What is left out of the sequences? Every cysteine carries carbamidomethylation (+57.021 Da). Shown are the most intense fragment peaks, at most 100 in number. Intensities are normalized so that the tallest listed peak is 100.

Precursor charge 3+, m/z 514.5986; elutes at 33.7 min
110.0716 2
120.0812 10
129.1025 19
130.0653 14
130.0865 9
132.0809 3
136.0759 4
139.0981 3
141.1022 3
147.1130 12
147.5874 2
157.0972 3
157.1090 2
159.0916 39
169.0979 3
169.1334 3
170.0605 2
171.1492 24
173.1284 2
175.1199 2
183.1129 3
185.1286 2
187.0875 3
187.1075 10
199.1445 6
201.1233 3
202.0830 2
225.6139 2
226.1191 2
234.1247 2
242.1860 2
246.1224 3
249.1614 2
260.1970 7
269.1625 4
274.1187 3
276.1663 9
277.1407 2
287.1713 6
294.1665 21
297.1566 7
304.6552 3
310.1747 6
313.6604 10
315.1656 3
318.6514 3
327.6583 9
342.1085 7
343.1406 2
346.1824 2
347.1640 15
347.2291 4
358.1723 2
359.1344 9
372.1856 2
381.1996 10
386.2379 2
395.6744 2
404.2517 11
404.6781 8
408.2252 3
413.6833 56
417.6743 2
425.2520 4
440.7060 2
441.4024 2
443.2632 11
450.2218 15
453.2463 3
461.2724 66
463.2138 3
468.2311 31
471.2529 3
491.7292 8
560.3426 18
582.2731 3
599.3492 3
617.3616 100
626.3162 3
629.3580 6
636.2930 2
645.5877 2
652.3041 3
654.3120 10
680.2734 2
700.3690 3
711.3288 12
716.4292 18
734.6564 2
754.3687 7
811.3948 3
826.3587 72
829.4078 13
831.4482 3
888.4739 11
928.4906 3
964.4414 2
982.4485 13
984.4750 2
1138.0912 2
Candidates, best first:
* RHSSWGDVGVGGSLK	99%
Modified residues: none
Elemental formula: C66H104N22O21
Calculated mass: 1540.7746 Da
Precursor mass error: -0.4 ppm
Share of listed intensity explained: 74%
Protein: Starch-binding domain-containing protein 1 (STBD1, O95210)
Protein positions: 208-222
Taxon: Homo sapiens
Order not shown by the fragments: R1-H2
Peak annotations:
147.1130 y1
260.1970 y2
347.2291 y3
404.2517 y4
461.2724 y5
560.3426 y6
617.3616 y7
716.4292 y8
888.4739 y10
294.1665 b2
147.5874 b2^2+
381.1996 b3
468.2311 b4
654.3120 b5
327.6583 b5^2+
711.3288 b6
826.3587 b7
413.6833 b7^2+
463.2138 b8^2+
982.4485 b9
491.7292 b9^2+
129.1025 y1-18
130.0865 y1-17
242.1860 y2-18
386.2379 y4-18
443.2632 y5-18
599.3492 y7-18
277.1407 b2-17
450.2218 b4-18
225.6139 b4-18^2+
318.6514 b5-18^2+
347.1640 b6-18^2+
404.6781 b7-18^2+
964.4414 b9-18
626.3162 a5
157.0972 int VG
173.1284 int SL-28
183.1129 int SL-18
201.1233 int SL
202.0830 int GGS
246.1224 int SW-28
274.1187 int SW
315.1656 int GGSL
359.1344 int WGD
110.0716 imm. H
159.0916 imm. W

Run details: The sample was prepared from Homo sapiens. Fragmentation was carried out by HCD.